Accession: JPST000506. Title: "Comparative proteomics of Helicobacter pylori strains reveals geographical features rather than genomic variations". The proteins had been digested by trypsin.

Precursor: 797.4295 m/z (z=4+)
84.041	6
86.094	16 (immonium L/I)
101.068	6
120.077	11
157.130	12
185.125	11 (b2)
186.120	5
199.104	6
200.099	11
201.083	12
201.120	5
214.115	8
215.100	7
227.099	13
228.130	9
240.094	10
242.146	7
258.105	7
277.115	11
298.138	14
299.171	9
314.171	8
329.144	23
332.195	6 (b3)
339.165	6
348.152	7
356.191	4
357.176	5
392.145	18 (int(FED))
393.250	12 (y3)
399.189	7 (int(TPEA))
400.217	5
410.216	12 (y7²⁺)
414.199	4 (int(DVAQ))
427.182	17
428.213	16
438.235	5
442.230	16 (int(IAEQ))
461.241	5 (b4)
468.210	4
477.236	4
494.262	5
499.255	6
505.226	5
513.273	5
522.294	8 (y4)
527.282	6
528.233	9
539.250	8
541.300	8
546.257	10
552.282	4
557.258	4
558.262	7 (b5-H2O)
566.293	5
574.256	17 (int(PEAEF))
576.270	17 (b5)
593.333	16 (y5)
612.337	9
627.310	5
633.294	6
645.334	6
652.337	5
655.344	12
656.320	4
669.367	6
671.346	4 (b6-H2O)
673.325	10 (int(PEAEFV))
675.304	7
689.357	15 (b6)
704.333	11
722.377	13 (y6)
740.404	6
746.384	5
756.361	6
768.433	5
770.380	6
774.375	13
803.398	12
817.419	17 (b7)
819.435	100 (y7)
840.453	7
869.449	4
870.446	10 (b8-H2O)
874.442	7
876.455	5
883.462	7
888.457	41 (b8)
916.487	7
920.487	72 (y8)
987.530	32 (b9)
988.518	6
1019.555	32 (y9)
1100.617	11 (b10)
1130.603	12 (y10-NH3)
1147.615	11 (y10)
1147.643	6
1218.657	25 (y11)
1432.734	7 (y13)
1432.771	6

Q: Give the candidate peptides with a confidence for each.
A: ALFEDIQAVIAEQLNVDVAQVTPEAEFVK 85%; alternatively ALFEDIQAVIAEQLNVDAVQVTPEAEFVK 10%

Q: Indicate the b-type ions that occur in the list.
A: b2, b3, b4, b5, b6, b7, b8, b9 and b10.